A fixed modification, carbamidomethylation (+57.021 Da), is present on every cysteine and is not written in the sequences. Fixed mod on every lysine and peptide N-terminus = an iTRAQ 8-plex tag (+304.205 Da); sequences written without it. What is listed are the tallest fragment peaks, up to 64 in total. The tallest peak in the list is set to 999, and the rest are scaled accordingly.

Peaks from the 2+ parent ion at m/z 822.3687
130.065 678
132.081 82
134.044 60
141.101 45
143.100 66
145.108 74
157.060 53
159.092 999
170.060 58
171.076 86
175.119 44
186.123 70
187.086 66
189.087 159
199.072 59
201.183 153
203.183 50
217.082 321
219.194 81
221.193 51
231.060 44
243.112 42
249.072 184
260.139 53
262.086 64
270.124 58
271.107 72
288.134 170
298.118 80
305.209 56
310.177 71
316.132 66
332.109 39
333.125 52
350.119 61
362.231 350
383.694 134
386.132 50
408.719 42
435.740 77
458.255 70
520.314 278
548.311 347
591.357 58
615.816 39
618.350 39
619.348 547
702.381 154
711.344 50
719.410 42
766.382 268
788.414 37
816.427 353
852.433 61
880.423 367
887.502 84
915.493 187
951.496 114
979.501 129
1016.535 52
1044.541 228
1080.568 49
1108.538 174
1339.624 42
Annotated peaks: 134.044 y1 +D; 249.072 y2 +D; 350.119 y3 +T; 362.231 b1 +G; 548.311 b2 +W; 619.348 b3 +A; 766.382 b4 +M(ox); 880.423 b5 +N; 979.501 b6 +V; 1108.538 b7 +E; 231.060 y2-H2O; 332.109 y3-H2O; 702.381 b4-CH4SO; 816.427 b5-CH4SO; 915.493 b6-CH4SO; 1044.541 b7-CH4SO; 520.314 a2; 591.357 a3; 852.433 a5; 951.496 a6; 189.087 internal-TD-CO; 199.072 internal-TD-H2O; 217.082 internal-TD; 260.139 internal-WT-CO; 262.086 internal-M(ox)N; 270.124 internal-WT-H2O; 288.134 internal-WT; 159.092 imm(W); 305.209 whole tag
ID: GWAM(ox)NVEWTDD, firm, 99%
Elemental formula: C65[13C]7H102N17[15N]O24S
Calculated mass: 1642.7240 Da
Precursor mass error: -0.7 ppm
Matched intensity: 68%
Cleavages seen: 10 of 10
Protein's organism: Phaeodactylum tricornutum
Observed mass: 1642.723 Da
Termini: one end was not made by the enzyme

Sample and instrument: The sample was taken from Phaeodactylum tricornutum. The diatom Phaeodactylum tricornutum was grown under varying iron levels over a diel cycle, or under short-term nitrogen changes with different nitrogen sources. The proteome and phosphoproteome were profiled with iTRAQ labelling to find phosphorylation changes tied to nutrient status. Sample conditions: material: cells. Protease used: trypsin. MS used: LTQ Orbitrap Velos.